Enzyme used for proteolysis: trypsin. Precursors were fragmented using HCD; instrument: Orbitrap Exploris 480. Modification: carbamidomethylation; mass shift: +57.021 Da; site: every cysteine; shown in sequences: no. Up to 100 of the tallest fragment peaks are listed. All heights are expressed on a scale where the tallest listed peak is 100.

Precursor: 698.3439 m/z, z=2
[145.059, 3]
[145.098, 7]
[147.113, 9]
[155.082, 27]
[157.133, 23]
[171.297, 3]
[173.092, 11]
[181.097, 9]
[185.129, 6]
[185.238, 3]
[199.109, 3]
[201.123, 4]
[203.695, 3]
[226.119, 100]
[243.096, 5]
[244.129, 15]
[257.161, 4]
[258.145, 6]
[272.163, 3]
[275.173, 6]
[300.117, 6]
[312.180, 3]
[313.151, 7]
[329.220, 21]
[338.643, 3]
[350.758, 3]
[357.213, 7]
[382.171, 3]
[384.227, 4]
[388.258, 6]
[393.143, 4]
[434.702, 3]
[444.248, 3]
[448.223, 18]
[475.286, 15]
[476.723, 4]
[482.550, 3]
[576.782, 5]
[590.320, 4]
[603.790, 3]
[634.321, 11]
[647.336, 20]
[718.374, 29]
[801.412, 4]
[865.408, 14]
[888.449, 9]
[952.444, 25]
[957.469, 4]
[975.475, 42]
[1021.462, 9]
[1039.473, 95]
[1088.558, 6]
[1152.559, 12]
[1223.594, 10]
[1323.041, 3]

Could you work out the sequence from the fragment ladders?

Taking the precursor at m/z 698.3439 with its charge of 2+, we get a neutral mass of 1394.673 Da.

The y series is read from the C-terminus and starts from water plus a proton (19.018):
y1 147.113: +128.095 = K
y2 275.173: +128.060 = Q
y3 388.258: +113.085 = L/I
y4 475.286: +87.028 = S
y5 590.320: +115.034 = D
y6 647.336: +57.016 = G
y7 718.374: +71.038 = A
y8 865.408: +147.034 = M(+15.99)
y9 952.444: +87.036 = S
y10 1039.473: +87.029 = S
y11 1152.559: +113.086 = L/I
y12 1223.594: +71.035 = A
Interval from the last y ion to the full peptide (MH+): 172.09 = perhaps A + T (order unknown)

b series from the N-terminal end, starting value H+ (1.007):
b2 173.092: +172.085 = perhaps A + T (order unknown)
b3 244.129: +71.037 = A
b4 357.213: +113.084 = L/I
b5 444.248: +87.035 = S

That gives [172.085]ALSSM(ox)AGDSLQK; these steps do not settle the rest. L stands for leucine or isoleucine, which have the same mass.

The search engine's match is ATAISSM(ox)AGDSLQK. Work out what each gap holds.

Gap 172.085 -> AT (172.085)
The whole peptide comes to 1394.671 Da, against 1394.673 measured.

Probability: 0.99
Peak labels: 226.12 b(3)-H2O, 1039.47 y(10), 975.48 y(10)-CH4SO, 718.37 y(7), 155.08 b(2)-H2O, 952.44 y(9), 157.13 internal-AI-CO, 329.22 a(4), 647.34 y(6), 475.29 y(4), 244.13 b(3), 865.41 y(8), 1152.56 y(11), 173.09 b(2), 1223.59 y(12), 147.11 y(1), 1021.46 y(10)-H2O, 357.21 b(4), 145.10 a(2), 1088.56 y(11)-CH4SO, 275.17 y(2), 185.13 internal-AI, 388.26 y(3), 258.15 y(2)-NH3, 576.78 y(11)²⁺, 476.72 y(9)²⁺, 801.41 y(8)-CH4SO, 257.16 y(2)-H2O, 201.12 internal-IS, 590.32 y(5), 393.14 internal-SSM(ox)A, 272.16 internal-AIS, 603.79 y(12)-NH3²⁺, 444.25 b(5)